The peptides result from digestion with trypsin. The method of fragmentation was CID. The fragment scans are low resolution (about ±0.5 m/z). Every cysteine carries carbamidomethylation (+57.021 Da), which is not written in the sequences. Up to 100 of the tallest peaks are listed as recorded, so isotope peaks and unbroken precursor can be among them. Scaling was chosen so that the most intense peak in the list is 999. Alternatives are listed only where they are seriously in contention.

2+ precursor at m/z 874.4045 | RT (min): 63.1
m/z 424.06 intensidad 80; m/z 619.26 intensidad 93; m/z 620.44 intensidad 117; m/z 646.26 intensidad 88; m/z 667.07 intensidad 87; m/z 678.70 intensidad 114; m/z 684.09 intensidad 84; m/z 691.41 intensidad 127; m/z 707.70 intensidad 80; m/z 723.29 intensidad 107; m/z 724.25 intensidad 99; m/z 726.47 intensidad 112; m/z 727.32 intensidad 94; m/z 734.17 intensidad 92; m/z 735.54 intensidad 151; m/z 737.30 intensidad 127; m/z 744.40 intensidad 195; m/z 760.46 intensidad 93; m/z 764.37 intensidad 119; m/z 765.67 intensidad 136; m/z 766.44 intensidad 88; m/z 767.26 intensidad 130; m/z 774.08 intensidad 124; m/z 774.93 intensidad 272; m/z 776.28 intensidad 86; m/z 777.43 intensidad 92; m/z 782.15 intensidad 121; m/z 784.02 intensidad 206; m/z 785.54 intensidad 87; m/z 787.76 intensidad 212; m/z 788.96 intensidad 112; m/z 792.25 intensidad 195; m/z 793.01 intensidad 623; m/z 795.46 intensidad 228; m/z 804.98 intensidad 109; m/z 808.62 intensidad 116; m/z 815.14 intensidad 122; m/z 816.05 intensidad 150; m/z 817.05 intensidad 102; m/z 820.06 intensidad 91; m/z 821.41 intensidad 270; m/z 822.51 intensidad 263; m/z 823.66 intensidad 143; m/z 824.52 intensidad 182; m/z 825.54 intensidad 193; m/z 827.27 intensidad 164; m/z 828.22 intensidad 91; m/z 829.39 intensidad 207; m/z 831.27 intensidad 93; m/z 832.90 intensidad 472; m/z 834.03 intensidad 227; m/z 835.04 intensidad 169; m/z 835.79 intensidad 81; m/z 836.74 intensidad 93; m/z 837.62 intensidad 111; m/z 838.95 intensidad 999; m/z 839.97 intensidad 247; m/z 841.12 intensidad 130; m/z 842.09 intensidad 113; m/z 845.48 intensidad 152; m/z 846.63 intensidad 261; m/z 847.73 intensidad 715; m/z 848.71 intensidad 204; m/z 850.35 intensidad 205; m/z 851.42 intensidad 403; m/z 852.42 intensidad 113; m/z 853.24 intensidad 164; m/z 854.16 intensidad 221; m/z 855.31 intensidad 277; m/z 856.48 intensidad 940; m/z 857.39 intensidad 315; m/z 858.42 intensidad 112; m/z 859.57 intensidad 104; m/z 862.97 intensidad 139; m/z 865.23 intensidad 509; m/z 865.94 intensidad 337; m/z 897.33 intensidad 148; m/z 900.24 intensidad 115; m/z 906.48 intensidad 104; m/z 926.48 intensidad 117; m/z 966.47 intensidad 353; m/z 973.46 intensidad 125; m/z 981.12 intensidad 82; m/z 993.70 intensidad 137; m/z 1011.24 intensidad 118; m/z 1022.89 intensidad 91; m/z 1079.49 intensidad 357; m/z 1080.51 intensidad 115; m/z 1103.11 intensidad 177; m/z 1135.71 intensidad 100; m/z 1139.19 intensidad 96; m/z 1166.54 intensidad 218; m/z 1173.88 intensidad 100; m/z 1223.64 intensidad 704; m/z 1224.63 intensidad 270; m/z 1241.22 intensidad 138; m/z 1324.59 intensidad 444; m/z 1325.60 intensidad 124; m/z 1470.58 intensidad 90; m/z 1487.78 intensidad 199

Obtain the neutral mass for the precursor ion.
With 1.00728 as the proton mass, (m/z − 1.00728) × 2 = 1746.794 Da.

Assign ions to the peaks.
620.44 y5, 691.41 y6 +A, 851.42 y7 +C, 966.47 y8 +D, 1079.49 y9 +L, 1166.54 y10 +S, 1223.64 y11 +G, 1324.59 y12 +T, 1487.78 y13 +Y, 744.40 y13^2+, 793.01 y14^2+ +P, 424.06 b3 +YPY, 897.33 b8, 764.37 b7-H2O, 1470.58 b13-H2O, 865.23 p-H2O^2+, 852.42 y7 M+1, 1080.51 y9 M+1, 1224.63 y11 M+1, 1325.60 y12 M+1

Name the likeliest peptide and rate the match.
YPYTGSLDCAMQTLK
Estimated confidence: 0.99

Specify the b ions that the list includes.
b3 and b8.

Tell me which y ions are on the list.
y5, y6, y7, y8, y9, y10, y11, y12, y13 and y14.

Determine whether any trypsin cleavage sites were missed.
No, none.